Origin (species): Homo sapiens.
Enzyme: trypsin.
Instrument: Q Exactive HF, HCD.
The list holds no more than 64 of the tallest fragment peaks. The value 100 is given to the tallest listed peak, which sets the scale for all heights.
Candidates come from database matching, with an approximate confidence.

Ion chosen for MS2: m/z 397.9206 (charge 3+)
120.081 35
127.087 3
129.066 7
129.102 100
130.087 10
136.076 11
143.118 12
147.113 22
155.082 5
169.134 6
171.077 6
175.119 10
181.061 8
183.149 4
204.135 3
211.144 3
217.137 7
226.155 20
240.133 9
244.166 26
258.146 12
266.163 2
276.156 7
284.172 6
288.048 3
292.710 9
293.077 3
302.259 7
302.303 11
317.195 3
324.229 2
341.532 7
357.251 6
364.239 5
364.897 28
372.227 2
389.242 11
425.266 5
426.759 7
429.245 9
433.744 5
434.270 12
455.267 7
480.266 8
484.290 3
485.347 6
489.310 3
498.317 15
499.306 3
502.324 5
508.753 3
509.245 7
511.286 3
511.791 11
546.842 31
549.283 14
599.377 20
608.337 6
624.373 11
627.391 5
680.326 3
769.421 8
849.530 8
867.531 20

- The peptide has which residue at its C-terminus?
  The residue is lysine (K).

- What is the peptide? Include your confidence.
  1. VPKGPEVKLPK [99%]

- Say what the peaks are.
  m/z 129.10: y1-H2O
m/z 546.84: y10²⁺
m/z 364.90: y10³⁺
m/z 244.17: y2
m/z 147.11: y1
m/z 867.53: y8
m/z 226.16: y2-H2O
m/z 498.32: y9²⁺
m/z 434.27: y8²⁺
m/z 130.09: y1-NH3
m/z 292.71: y5²⁺
m/z 849.53: y8-H2O
m/z 357.25: y3
m/z 169.13: a2
m/z 485.35: y4
m/z 608.34: b6
m/z 425.27: y8-H2O²⁺
m/z 364.24: b4-H2O
m/z 489.31: y9-H2O²⁺